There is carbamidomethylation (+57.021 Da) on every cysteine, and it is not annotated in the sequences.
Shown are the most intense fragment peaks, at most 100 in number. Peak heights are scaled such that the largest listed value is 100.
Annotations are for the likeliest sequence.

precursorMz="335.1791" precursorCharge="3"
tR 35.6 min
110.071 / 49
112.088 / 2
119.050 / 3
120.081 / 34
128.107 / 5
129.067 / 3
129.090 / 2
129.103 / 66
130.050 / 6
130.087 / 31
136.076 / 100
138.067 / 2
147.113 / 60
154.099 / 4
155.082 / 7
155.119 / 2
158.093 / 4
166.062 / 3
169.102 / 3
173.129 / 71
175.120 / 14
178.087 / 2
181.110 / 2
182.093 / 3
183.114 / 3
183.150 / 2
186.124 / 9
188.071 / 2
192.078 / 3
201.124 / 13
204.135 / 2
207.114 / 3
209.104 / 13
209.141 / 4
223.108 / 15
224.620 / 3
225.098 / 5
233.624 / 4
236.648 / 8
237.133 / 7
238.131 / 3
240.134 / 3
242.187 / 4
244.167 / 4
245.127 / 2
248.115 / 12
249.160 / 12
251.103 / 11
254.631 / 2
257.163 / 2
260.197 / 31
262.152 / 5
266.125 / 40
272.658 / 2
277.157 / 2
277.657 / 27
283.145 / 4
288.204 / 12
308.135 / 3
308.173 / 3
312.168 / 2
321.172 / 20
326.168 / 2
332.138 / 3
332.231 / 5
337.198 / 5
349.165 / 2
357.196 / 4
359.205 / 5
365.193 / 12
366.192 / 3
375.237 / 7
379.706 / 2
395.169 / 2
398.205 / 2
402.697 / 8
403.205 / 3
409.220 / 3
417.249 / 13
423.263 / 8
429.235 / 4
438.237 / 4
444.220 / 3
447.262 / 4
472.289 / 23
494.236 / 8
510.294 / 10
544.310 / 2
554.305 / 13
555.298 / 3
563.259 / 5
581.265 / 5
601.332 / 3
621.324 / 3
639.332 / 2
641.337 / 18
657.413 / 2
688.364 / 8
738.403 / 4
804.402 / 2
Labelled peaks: 147.11 = y1 | 260.20 = y2 | 423.26 = y3 | 510.29 = y4 | 639.33 = y5 | 738.40 = y6 | 438.24 = y7^2 | 129.07 = b2 | 266.13 = b3 | 365.19 = b4 | 494.24 = b5 | 581.27 = b6 | 129.10 = y1-H2O | 130.09 = y1-NH3 | 242.19 = y2-H2O | 621.32 = y5-H2O | 429.24 = y7-H2O^2 | 248.12 = b3-H2O | 563.26 = b6-H2O | 238.13 = a3 | 337.20 = a4 | 308.17 = int. AHV | 110.07 = imm(H) | 136.08 = imm(Y)
Candidate: GAHVESYIK - confident, 99%
Modifications: none
Molecular formula: C45H70N12O14
Mass error: +2.0 ppm
Matched intensity: 47%
Cleavages seen: 7 of 8
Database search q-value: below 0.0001
Protein match: N-acetylglucosamine-6-phosphate deacetylase (A0A8R2AIC6)
Observed mass: 1002.515 Da

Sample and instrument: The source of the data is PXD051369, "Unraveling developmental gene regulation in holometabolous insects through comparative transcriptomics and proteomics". Material from Bombyx mori was analysed. Recorded for this sample: material: whole animal; time: pupa, day 3 post-pupation; stage: pupa. For digestion, trypsin was used. Mass spectrometer: Orbitrap Exploris 480. Fragmentation method: HCD.